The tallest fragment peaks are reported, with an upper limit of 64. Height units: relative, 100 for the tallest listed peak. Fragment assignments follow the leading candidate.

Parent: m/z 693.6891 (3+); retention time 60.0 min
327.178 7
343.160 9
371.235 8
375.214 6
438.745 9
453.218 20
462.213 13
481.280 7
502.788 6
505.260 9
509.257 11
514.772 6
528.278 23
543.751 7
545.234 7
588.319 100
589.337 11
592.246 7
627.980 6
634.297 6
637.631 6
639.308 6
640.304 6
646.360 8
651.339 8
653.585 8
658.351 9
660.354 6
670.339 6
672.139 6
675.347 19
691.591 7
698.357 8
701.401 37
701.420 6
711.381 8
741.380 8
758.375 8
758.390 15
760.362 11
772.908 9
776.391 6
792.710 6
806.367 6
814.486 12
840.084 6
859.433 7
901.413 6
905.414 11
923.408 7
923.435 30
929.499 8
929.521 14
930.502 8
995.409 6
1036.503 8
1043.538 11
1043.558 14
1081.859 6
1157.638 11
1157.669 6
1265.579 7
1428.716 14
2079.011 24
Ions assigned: 588.319 -> y5 | 701.401 -> y6 +I | 814.486 -> y7 +L | 929.521 -> y8 +D | 1043.558 -> y9 +N | 528.278 -> b5 | 675.347 -> b6 +F | 776.391 -> b7 +T | 923.435 -> b8 +M[Oxidation] | 1036.503 -> b9 +I | 1265.579 -> b11 +ND | 758.390 -> b7-H2O | 859.433 -> b8-CH4SO | 905.414 -> b8-H2O | 343.160 -> internal IND
Peptide: QGLQTFTM[Oxidation]INDLIPNMVK [98%]
Formula: C91H151N23O28S2
Theoretical neutral mass: 2078.0540 Da
Explained intensity: 44%
Precursor neutral mass: 2078.045 Da
Order not fixed by the main ion series: Q1-T5, P14-K18

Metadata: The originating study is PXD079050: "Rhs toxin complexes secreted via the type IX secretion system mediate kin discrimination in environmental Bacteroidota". This one is from Chryseobacterium nematophagum. The sample: material: culture supernatant (secreted proteins); time: overnight culture; extract: TCA precipitation. Digest: trypsin. Measured on timsTOF HT.